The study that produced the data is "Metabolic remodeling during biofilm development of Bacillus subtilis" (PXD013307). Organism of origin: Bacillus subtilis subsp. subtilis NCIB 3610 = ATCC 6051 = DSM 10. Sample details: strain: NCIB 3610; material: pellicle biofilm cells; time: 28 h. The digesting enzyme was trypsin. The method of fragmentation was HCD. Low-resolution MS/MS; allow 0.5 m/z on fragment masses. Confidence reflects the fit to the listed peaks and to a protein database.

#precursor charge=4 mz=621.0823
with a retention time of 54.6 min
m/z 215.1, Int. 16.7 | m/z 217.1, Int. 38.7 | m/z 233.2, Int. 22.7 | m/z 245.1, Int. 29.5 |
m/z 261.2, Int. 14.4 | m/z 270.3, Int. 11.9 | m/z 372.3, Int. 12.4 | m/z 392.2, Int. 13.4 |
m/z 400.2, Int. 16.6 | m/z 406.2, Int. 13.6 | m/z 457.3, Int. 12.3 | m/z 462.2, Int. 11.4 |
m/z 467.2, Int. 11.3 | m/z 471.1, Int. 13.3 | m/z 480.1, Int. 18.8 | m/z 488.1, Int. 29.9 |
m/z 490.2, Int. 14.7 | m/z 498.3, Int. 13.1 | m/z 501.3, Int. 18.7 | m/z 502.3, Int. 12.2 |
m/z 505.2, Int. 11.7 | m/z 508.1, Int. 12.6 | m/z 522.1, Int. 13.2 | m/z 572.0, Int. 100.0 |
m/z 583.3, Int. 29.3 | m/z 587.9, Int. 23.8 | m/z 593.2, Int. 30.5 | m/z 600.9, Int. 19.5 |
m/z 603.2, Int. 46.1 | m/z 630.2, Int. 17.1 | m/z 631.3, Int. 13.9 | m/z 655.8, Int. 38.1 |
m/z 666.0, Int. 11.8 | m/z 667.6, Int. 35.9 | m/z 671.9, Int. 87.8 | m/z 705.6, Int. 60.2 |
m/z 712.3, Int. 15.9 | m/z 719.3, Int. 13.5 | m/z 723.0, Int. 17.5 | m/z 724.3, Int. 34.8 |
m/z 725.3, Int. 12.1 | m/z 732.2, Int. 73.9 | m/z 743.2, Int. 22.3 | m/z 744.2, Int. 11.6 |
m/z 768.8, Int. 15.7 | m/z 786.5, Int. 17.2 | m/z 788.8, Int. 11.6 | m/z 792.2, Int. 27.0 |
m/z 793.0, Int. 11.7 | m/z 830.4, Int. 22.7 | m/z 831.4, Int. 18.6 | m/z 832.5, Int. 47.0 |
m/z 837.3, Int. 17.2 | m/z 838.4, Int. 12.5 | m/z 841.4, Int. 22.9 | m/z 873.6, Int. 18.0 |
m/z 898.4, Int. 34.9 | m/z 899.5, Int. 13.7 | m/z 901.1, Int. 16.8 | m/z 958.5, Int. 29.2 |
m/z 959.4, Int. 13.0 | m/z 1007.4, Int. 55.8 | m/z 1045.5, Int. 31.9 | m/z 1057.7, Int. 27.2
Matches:
  GKNVVGTYSIEEFVQSLETPRK (confidence 99%)
Bonds covered: 10 of 21
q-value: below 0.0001
Order not shown by the fragments: G1-V5, G6-I10, E12-F13, P20-K22
Peak assignments:
m/z 215.1, Int. 16.7 ? | m/z 217.1, Int. 38.7 ? | m/z 233.2, Int. 22.7 ? | m/z 245.1, Int. 29.5 ? |
m/z 261.2, Int. 14.4 ? | m/z 270.3, Int. 11.9 ? | m/z 372.3, Int. 12.4 y6++ | m/z 392.2, Int. 13.4 ? |
m/z 400.2, Int. 16.6 y3 | m/z 406.2, Int. 13.6 ? | m/z 457.3, Int. 12.3 ? | m/z 462.2, Int. 11.4 ? |
m/z 467.2, Int. 11.3 ? | m/z 471.1, Int. 13.3 ? | m/z 480.1, Int. 18.8 ? | m/z 488.1, Int. 29.9 ? |
m/z 490.2, Int. 14.7 ? | m/z 498.3, Int. 13.1 b5 | m/z 501.3, Int. 18.7 y4 | m/z 502.3, Int. 12.2 ? |
m/z 505.2, Int. 11.7 ? | m/z 508.1, Int. 12.6 ? | m/z 522.1, Int. 13.2 ? | m/z 572.0, Int. 100.0 ? |
m/z 583.3, Int. 29.3 ? | m/z 587.9, Int. 23.8 ? | m/z 593.2, Int. 30.5 ? | m/z 600.9, Int. 19.5 ? |
m/z 603.2, Int. 46.1 ? | m/z 630.2, Int. 17.1 y5 | m/z 631.3, Int. 13.9 ? | m/z 655.8, Int. 38.1 ? |
m/z 666.0, Int. 11.8 ? | m/z 667.6, Int. 35.9 y11++ | m/z 671.9, Int. 87.8 ? | m/z 705.6, Int. 60.2 ? |
m/z 712.3, Int. 15.9 ? | m/z 719.3, Int. 13.5 ? | m/z 723.0, Int. 17.5 ? | m/z 724.3, Int. 34.8 ? |
m/z 725.3, Int. 12.1 ? | m/z 732.2, Int. 73.9 y12++ | m/z 743.2, Int. 22.3 y6 | m/z 744.2, Int. 11.6 y6 13C |
m/z 768.8, Int. 15.7 ? | m/z 786.5, Int. 17.2 ? | m/z 788.8, Int. 11.6 ? | m/z 792.2, Int. 27.0 ? |
m/z 793.0, Int. 11.7 ? | m/z 830.4, Int. 22.7 y7 | m/z 831.4, Int. 18.6 ? | m/z 832.5, Int. 47.0 ? |
m/z 837.3, Int. 17.2 ? | m/z 838.4, Int. 12.5 ? | m/z 841.4, Int. 22.9 ? | m/z 873.6, Int. 18.0 ? |
m/z 898.4, Int. 34.9 ? | m/z 899.5, Int. 13.7 ? | m/z 901.1, Int. 16.8 ? | m/z 958.5, Int. 29.2 y8 |
m/z 959.4, Int. 13.0 y8 13C | m/z 1007.4, Int. 55.8 ? | m/z 1045.5, Int. 31.9 ? | m/z 1057.7, Int. 27.2 y9